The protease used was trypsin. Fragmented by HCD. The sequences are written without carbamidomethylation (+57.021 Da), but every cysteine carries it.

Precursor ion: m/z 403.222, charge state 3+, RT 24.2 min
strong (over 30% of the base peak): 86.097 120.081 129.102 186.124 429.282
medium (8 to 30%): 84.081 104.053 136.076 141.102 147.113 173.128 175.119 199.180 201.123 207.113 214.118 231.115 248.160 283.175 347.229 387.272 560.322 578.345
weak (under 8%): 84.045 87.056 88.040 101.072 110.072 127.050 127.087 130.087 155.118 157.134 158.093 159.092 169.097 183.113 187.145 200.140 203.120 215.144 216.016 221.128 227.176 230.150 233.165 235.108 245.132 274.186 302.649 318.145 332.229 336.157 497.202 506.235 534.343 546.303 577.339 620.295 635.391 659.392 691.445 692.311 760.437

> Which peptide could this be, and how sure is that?
NVSFTVMPGKK, very strong

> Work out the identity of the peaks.
84.081: immonium K-NH3
87.056: a1
104.053: immonium M
120.081: immonium F
129.102: y1-H2O
130.087: y1-NH3
147.113: y1
186.124: a2
214.118: b2
215.144: y4++
283.175: internal-PGK
318.145: internal-SFT-H2O
332.229: y3
336.157: internal-SFT
429.282: y4
560.322: y5
659.392: y6
760.437: y7

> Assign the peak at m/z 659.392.
m/z 659.392, ion y6, the last 6 residues (VMPGKK), charge 1+.

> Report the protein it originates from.
ATP-binding cassette sub-family B member 6 (EmuJ_000713700, A0A068YBM0), residues 507 to 517.

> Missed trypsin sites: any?
1, after K10.

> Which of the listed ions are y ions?
y1, y3, y4, y5, y6 and y7.